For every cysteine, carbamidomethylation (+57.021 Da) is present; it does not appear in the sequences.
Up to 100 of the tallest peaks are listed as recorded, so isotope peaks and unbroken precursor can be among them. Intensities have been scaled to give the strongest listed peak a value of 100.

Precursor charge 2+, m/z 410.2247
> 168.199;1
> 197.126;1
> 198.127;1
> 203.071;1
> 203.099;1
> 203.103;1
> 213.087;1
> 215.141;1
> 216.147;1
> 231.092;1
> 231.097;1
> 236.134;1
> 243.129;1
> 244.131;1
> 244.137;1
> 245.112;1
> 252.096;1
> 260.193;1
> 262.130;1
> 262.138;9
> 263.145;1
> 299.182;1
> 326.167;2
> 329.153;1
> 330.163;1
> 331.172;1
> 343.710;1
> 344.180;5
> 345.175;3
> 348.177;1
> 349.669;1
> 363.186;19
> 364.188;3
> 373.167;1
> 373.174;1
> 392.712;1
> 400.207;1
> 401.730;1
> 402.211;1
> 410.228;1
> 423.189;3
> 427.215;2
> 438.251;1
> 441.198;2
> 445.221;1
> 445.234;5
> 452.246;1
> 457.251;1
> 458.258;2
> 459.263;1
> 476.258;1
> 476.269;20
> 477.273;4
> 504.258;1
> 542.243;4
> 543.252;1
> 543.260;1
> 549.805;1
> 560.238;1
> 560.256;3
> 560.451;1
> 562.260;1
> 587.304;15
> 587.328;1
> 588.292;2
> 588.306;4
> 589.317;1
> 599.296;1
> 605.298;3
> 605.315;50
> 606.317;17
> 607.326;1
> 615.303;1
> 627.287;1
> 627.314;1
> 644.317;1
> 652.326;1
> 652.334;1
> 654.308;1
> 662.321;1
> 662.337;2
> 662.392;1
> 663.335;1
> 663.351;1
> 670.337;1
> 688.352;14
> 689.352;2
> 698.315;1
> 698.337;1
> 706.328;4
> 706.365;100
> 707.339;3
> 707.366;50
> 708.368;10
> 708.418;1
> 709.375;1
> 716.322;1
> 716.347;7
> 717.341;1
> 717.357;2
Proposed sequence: ITELTDK
Probability: 99%
Theoretical neutral mass: 818.4385 Da | Precursor error: -4.5 ppm | Backbone bonds with an ion: 5 of 6 | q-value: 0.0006 | Protein match: Chromosome partition protein Smc (NEF87_002809, A0ABY6HSN6) | Protein positions: 40-46 | Protein's organism: Candidatus Lokiarchaeum | Measured neutral mass: 818.435 Da | Residues the ladder does not order: D6-K7
Interpreted peaks: b2-H2O at 197.13 | int. TE-CO at 203.10 | int. TE-H2O at 213.09 | b2 at 215.14 | int. TE at 231.10 | y2-H2O at 244.13 | y2-NH3 at 245.11 | y2 at 262.14 | b3-H2O at 326.17 | int. LTD at 330.16 | b3 at 344.18 | y3-H2O at 345.18 | y3 at 363.19 | y3 iso1 at 364.19 | y4-H2O at 458.26 | y4-H2O iso1 at 459.26 | y4 at 476.27 | y4 iso1 at 477.27 | y5-H2O at 587.30 | y5-H2O iso1 at 588.31 | y5 at 605.32 | y5 iso1 at 606.32 | y5 iso2 at 607.33 | y6-H2O at 688.35 | y6-H2O iso1 at 689.35 | y6 at 706.37 | y6 iso1 at 707.37 | y6 iso2 at 708.37 | y6 iso3 at 709.38

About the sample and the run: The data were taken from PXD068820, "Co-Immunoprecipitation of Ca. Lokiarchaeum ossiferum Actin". Species: Candidatus Lokiarchaeum ossiferum. The sample: material: formaldehyde-crosslinked cell lysate; treatment: anti-Lokiactin antibody pull-down; extract: immunoprecipitation, on-bead digest. The protease here was trypsin. Analysis was carried out on timsTOF HT.